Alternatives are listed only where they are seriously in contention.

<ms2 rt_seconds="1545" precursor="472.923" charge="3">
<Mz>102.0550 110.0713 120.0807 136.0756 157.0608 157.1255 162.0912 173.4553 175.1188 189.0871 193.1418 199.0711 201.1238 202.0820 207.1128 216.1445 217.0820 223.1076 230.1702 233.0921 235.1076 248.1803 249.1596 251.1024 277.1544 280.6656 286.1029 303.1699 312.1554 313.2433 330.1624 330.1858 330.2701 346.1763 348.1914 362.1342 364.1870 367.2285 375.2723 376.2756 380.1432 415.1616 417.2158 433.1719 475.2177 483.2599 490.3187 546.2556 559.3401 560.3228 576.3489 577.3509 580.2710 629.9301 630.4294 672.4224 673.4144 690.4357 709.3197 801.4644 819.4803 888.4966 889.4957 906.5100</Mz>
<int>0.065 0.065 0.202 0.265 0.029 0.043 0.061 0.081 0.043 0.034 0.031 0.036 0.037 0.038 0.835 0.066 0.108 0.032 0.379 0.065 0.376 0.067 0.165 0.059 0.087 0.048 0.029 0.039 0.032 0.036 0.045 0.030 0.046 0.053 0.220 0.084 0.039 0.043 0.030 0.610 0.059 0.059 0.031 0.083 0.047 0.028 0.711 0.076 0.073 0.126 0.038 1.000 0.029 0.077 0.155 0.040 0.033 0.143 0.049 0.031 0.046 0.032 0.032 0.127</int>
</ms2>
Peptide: SFLYSELSNK(tmt)
Posterior probability: 99%
Other candidates: none in contention
Formula: C62[13C]4H102N13[15N]O20; Backbone bonds with an ion: 8 of 9; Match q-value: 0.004; Protein match: A-kinase anchor protein 4 (AKAP4, Q5JQC9); Location: 300-309; Measured neutral mass: 1415.747 Da
Peaks accounted for:
  376.2756 y1
  490.3187 y2
  577.3509 y3
  690.4357 y4
  819.4803 y5
  906.5100 y6
  235.1076 b2
  348.1914 b3
  559.3401 y3-H2O
  560.3228 y3-NH3
  280.6656 y3-NH3 2+
  672.4224 y4-H2O
  673.4144 y4-NH3
  801.4644 y5-H2O
  888.4966 y6-H2O
  580.2710 b5-H2O
  709.3197 b6-H2O
  207.1128 a2
  189.0871 internal-SE-CO
  199.0711 internal-SE-H2O
  201.1238 internal-LS
  202.0820 internal-SN
  217.0820 internal-SE
  223.1076 internal-YS-CO
  233.0921 internal-YS-H2O
  249.1596 internal-LY-CO
  251.1024 internal-YS
  277.1544 internal-LY
  346.1763 internal-LYS-H2O
  362.1342 internal-YSE-H2O
  364.1870 internal-LYS
  380.1432 internal-YSE
  102.0550 imm(E)
  120.0807 imm(F)
  136.0756 imm(Y)
  230.1702 tag ion
  889.4957 y6-H2O isotope

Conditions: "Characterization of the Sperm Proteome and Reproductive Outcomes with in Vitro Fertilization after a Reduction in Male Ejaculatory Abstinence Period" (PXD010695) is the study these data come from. The sample comes from Homo sapiens. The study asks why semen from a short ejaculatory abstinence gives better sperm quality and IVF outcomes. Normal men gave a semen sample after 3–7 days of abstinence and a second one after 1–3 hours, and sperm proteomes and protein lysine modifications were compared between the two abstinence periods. The sample: material: sperm from semen; clinical group: normal. Proteins were proteolysed with trypsin. Setup: Orbitrap Fusion, HCD.